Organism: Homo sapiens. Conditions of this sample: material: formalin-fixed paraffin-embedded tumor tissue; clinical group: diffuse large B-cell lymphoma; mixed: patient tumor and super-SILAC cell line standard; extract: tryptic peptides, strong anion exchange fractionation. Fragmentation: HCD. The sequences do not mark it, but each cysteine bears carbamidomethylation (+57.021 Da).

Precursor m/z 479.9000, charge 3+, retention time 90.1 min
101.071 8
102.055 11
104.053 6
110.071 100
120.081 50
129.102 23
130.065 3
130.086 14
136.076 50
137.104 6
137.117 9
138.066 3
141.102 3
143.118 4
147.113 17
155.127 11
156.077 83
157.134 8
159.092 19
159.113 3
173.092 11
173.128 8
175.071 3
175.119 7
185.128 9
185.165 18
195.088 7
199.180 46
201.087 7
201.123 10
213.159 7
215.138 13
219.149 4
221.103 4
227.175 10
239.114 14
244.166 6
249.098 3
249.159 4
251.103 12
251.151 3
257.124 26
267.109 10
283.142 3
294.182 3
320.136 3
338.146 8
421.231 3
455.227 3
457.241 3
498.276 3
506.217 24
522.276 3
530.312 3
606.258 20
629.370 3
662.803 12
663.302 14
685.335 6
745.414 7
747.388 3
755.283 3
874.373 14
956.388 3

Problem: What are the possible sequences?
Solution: LLAEHGGGMDSLTH
Reliability: 99%

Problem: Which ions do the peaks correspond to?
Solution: y1 = 156.077, y2 = 257.124, y4 = 457.241, y9 = 874.373, y10^2 = 506.217, y12^2 = 606.258, y13^2 = 662.803, b2 = 227.175, y1-18 = 138.066, y2-18 = 239.114, a2 = 199.180, int(LA-28) = 157.134, int(AE-28) = 173.092, int(SL-28) = 173.128, int(LA) = 185.128, int(HG) = 195.088, int(AE) = 201.087, int(SL) = 201.123, int(LT) = 215.138, int(EH-18) = 249.098, int(EH) = 267.109, int(AEH-18) = 320.136, int(AEH) = 338.146, imm. E = 102.055, imm. M = 104.053, imm. H = 110.071, y13^2 isotope = 663.302

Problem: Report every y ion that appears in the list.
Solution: y1, y2, y4, y9, y10, y12 and y13.

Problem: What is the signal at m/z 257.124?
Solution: The peak at m/z 257.124 is the ion y2, which here means the last 2 residues (TH), charge 1+.